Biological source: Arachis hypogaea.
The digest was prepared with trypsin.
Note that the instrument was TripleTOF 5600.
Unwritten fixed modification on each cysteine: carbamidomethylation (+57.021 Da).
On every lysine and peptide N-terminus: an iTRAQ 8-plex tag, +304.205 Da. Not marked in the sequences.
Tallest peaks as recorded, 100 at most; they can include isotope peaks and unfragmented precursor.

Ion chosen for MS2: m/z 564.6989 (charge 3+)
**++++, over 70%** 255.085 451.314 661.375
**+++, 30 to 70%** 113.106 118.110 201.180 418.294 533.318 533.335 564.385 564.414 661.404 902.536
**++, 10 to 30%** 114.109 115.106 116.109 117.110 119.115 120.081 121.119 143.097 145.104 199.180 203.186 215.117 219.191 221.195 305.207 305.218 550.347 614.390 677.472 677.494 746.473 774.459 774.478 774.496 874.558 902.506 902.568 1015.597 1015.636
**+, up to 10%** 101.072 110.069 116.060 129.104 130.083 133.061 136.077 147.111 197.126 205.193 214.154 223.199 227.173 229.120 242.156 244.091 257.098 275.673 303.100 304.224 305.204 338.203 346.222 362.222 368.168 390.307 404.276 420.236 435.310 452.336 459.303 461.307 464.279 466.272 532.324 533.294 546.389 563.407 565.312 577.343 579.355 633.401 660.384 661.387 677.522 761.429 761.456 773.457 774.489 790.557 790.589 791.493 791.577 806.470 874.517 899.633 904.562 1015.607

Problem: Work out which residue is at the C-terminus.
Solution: Lysine, K.

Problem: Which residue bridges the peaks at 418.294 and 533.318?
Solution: A gap of 115.024 fits aspartate (D), residue mass 115.027.

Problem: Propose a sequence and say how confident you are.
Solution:
* LDQLQLLLK	high

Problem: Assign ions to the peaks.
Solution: 113.106 (reporter), 114.109 (reporter), 115.106 (reporter), 116.109 (reporter), 117.110 (reporter), 118.110 (reporter), 119.115 (reporter), 121.119 (reporter), 390.307 (a1), 418.294 (b1), 451.314 (y1), 533.318 (b2), 546.389 (y2-H2O), 661.387 (b3), 677.494 (y3), 774.459 (b4), 790.557 (y4), 902.536 (b5), 1015.607 (b6)

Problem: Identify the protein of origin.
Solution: 2,3-bisphosphoglycerate-independent phosphoglycerate mutase (Ahy_A04g018609, A0A445DE35), residues 144 to 152; number of other genes with the same peptide: 1.

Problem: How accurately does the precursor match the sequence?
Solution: The theoretical m/z is 564.7008, which gives an error of -3.4 ppm.